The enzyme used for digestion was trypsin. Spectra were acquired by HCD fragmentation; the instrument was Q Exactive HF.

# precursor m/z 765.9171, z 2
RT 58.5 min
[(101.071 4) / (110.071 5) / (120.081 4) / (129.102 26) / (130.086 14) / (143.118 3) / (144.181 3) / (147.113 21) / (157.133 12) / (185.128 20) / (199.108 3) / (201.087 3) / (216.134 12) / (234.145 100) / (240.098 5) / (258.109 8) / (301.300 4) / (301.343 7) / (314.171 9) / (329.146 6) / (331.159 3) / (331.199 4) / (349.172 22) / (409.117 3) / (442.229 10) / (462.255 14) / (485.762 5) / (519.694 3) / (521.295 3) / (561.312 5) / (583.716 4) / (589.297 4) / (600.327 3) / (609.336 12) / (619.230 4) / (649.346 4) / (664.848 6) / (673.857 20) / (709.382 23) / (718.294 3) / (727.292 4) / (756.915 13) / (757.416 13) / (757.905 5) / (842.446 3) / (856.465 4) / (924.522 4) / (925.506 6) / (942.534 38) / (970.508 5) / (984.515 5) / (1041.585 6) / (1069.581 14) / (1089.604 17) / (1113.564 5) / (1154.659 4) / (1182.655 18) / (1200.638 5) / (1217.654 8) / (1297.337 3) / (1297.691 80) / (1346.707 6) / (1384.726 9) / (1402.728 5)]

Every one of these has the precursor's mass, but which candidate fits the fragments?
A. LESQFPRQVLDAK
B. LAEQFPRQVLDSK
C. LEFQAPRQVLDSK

Answer B: LAEQFPRQVLDSK.

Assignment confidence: 99%
Labelled peaks:
234.145	y2
1297.691	b11
942.534	y8
129.102	y1-H2O
709.382	y12++
349.172	y3
147.113	y1
673.857	y11++
185.128	b2
1182.655	b10
1089.604	y9
1069.581	b9
130.086	y1-NH3
462.255	y4
757.416	precursor-H2O++ isotope
756.915	precursor-H2O++
157.133	a2
609.336	y10++
216.134	y2-H2O
442.229	b4
314.171	b3
1384.726	b12
1217.654	y10
258.109	EQ internal
1346.707	y11
925.506	y8-NH3
664.848	y11-H2O++
329.146	AEQ internal
1041.585	a9
970.508	b8
240.098	EQ-H2O internal
1200.638	y10-NH3
485.762	b8++
589.297	b5
1154.659	a10
924.522	y8-H2O
101.071	immonium Q
649.346	b11++
120.081	immonium F
600.327	y10-H2O++
331.159	y3-H2O
201.087	AE internal
842.446	b7